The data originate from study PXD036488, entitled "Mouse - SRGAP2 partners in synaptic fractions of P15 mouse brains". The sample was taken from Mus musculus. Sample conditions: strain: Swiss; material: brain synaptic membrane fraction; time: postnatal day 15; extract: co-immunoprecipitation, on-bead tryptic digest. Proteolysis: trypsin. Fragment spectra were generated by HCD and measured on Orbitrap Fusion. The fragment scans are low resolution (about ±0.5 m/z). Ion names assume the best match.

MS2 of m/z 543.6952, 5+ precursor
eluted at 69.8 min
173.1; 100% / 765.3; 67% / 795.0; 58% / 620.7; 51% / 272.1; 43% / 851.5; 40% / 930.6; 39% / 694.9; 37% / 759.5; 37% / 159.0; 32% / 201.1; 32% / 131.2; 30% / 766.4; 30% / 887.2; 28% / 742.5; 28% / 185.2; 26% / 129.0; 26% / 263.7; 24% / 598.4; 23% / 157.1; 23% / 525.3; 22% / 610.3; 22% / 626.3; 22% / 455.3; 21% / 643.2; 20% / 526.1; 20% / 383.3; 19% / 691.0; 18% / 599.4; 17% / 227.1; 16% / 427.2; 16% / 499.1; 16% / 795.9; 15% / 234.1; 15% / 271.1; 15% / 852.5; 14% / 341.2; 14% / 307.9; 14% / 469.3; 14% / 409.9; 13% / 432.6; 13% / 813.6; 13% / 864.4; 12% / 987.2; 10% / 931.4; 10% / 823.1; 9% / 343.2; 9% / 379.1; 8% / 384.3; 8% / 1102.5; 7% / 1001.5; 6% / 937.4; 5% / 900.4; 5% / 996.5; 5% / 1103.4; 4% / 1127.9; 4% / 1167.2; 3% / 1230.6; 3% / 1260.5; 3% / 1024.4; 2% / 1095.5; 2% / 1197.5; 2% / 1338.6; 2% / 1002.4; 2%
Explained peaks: 234.1 [y2 +SK], 765.3 [y6], 383.3 [y6++], 864.4 [y7 +V], 432.6 [y7++], 1001.5 [y8 +H], 1102.5 [y9 +T], 1230.6 [y10 +K], 694.9 [y12++ +GT], 759.5 [y13++ +E], 795.0 [y14++ +A], 851.5 [y15++ +L], 887.2 [y16++ +A], 930.6 [y17++ +S], 620.7 [y17+++], 987.2 [y18++ +I], 201.1 [b2 +SL], 643.2 [b7], 742.5 [b8 +V], 1197.5 [b13], 1024.4 [b21++], 129.0 [y1-H2O], 341.2 [b4-H2O], 626.3 [b7-NH3], 996.5 [b11-NH3], 173.1 [a2], 766.4 [y6 iso1], 1002.4 [y8 iso1], 1103.4 [y9 iso1]
Call: SLSALGNVISALAEGTKTHVPYRDSK
Posterior probability: 99%
PTMs: none | Calculated monoisotopic mass: 2713.4399 Da | Matched intensity: 57% | Measured neutral mass: 2713.440 Da | Residues whose order the peaks leave open: S1-L2, S3-N7, G15-T16, Y22-D24, S25-K26